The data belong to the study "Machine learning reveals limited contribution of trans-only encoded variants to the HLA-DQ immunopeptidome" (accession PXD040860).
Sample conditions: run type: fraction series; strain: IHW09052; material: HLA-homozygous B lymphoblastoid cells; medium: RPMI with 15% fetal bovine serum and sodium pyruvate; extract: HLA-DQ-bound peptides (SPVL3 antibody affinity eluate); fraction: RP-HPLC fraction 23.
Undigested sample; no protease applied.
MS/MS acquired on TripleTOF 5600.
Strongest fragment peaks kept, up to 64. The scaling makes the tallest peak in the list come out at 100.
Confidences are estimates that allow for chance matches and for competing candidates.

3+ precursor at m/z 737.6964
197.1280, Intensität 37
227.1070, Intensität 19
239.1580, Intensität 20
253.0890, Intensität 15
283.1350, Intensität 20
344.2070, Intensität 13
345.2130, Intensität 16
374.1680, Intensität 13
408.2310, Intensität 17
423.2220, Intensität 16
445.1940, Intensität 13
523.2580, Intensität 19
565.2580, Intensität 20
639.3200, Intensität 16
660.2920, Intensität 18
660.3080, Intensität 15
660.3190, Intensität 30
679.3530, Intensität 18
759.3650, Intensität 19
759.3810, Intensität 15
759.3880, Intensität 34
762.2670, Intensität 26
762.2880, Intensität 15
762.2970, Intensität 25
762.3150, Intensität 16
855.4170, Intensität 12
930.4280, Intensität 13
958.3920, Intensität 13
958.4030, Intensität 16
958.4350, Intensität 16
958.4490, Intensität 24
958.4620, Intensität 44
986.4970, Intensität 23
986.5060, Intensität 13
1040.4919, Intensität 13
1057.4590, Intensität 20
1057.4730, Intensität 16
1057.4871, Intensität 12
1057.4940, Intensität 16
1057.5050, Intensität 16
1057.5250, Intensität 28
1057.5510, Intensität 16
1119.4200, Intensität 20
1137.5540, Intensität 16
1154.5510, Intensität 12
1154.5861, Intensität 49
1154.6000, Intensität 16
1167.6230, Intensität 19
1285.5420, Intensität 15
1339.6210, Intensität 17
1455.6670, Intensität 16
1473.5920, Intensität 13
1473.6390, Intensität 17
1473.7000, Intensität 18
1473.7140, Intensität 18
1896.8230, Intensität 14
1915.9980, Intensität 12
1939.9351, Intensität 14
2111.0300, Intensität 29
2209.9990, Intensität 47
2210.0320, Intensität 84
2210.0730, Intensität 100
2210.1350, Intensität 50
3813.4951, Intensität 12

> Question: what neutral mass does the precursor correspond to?
2210.067 Da, where the mass equals 3 times (m/z − 1.00728).

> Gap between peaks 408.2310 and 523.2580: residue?
Peak-to-peak difference 115.0270; matches aspartate (D), residue mass 115.0269.

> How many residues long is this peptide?
20 amino acid residues.

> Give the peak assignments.
b2 197.1280
y3 408.2310
y4 523.2580
y5 660.3080
y6 759.3810
b8 855.4170
y17^2 958.4490
y8 986.5060
b10 1057.4871
y9 1057.5510
y10-NH3 1137.5540
b11 1154.5510
y10 1154.6000
b13 1339.6210

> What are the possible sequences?
VPVPEFADSDPANIVHDFNK (confident)

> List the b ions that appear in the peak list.
b2, b8, b10, b11 and b13.